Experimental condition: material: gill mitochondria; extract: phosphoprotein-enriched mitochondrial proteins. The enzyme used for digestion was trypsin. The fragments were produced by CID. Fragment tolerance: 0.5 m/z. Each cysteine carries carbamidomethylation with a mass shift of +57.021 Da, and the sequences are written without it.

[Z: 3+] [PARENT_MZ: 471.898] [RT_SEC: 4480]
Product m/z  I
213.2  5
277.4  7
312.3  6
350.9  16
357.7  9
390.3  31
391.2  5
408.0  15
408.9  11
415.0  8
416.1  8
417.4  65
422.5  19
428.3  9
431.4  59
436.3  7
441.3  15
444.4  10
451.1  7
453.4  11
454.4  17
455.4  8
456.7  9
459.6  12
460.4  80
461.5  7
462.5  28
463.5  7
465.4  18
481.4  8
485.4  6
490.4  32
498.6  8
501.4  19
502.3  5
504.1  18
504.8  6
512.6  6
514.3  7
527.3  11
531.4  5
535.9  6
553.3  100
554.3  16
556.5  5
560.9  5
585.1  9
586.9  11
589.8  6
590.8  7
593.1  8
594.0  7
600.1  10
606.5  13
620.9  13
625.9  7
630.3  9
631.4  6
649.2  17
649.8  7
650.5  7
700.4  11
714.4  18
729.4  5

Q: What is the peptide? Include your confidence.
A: KLWGDNFYNEK [0.99]

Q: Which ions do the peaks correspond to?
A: 350.9 y(5)++; 357.7 b(6)++; 390.3 y(3); 391.2 y(3) isotope; 408.0 y(6)++; 422.5 b(7)-H2O++; 428.3 b(3); 431.4 b(7)++; 465.4 y(7)++; 553.3 y(4); 554.3 y(4) isotope; 586.9 y(9)++; 700.4 y(5); 714.4 b(6)